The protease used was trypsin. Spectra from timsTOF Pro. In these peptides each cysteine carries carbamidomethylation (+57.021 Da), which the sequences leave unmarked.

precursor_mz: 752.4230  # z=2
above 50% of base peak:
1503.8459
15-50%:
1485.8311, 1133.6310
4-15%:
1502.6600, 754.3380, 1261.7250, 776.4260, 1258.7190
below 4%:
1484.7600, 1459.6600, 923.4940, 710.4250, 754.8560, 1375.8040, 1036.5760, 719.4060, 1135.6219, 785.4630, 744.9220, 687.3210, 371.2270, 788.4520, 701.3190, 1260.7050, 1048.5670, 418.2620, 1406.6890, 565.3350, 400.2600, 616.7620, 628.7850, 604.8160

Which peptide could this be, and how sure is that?
ELKPLFGPGFTGLK
Estimated confidence: high, 99%
Other candidates: nothing close

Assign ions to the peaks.
y4	418.26
y5	565.34
y7	719.41
y8	776.43
y9	923.49
y10	1036.58
y11	1133.63
y12	1261.73
b3	371.23
b6-H2O	710.43
parent	1503.85

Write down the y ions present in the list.
y4, y5, y7, y8, y9, y10, y11 and y12.